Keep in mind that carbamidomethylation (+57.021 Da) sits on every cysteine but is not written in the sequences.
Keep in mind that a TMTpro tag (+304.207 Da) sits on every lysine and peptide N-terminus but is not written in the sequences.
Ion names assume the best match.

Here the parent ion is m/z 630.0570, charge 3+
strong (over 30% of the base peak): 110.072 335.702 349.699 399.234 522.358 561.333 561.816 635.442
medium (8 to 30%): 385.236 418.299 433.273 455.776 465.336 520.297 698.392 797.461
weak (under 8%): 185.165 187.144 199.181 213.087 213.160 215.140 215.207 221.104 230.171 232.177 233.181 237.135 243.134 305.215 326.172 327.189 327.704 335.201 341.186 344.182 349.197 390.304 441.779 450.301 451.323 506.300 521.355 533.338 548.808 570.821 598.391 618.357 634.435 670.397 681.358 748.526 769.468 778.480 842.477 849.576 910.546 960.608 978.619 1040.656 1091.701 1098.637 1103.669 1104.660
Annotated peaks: -
Proposed peptide: unassigned
Measured neutral mass: 1887.149 Da

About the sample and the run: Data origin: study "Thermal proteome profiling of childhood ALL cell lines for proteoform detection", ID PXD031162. Organism of origin: Homo sapiens. The sample: material: cells; health: childhood B cell precursor acute lymphoblastic leukemia; extract: soluble protein after heat treatment; fraction: 57. The proteins had been digested by trypsin. These are HCD spectra acquired on Q Exactive HF.